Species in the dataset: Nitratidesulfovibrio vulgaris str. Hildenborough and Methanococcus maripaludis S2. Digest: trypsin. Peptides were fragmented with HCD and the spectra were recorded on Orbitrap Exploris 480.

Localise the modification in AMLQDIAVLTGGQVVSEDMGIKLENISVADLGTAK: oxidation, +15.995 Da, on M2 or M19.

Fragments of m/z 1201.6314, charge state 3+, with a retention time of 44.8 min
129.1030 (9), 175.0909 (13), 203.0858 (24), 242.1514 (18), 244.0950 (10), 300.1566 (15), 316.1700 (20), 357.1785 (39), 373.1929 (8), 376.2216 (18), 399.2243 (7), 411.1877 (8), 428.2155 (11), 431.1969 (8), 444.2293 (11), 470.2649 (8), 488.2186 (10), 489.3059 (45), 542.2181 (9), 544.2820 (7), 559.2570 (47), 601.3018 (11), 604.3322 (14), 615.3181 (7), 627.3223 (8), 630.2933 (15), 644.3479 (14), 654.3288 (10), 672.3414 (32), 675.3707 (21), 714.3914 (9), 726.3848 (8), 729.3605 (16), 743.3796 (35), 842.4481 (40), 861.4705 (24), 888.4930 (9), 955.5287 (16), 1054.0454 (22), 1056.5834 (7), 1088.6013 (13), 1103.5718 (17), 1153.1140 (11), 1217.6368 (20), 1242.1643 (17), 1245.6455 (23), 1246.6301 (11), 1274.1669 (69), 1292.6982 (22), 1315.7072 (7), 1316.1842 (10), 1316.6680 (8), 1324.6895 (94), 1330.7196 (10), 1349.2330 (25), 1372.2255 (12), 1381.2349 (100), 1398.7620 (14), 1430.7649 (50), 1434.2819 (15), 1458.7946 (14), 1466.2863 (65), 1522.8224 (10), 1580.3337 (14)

A modification at M19 accounts for y25²⁺ at 1274.1669, y26²⁺ at 1324.6895 and y27²⁺ at 1381.2349, whereas one at M2 does not. The modification is placed on M19, which gives AMLQDIAVLTGGQVVSEDM(+15.99)GIKLENISVADLGTAK.

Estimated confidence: 99%
Identified fragments:
ion	m/z
y4	376.22
y5 +L	489.31
y6 +D	604.33
y7 +A	675.37
y9 +SV	861.47
y11 +NI	1088.60
y12 +E	1217.64
y13 +L	1330.72
y17²⁺	888.49
y20²⁺ +SED	1054.05
y21²⁺ +V	1103.57
y22²⁺ +V	1153.11
y24²⁺ +GQ	1245.65
y25²⁺ +G	1274.17
y26²⁺ +T	1324.69
y27²⁺ +L	1381.23
y28²⁺ +V	1430.76
y29²⁺ +A	1466.29
y30²⁺ +I	1522.82
y31²⁺ +D	1580.33
b2 +AM	203.09
b3 +L	316.17
b4 +Q	444.23
b5 +D	559.26
b6 +I	672.34
b7 +A	743.38
b8 +V	842.45
b9 +L	955.53
b10 +T	1056.58
y1-H2O	129.10
y25-CH4SO²⁺	1242.16
y26-NH3²⁺	1316.18
y27-CH4SO²⁺	1349.23
y27-H2O²⁺	1372.23
y28-CH4SO²⁺	1398.76
y29-CH4SO²⁺	1434.28
b6-H2O	654.33
a2	175.09
a6	644.35
int LQ	242.15
int QD	244.10
int DIA	300.16
int LQD	357.18
int MLQ	373.19
int DIAV	399.22
int QDIA	428.22
int LQDI	470.26
int MLQD	488.22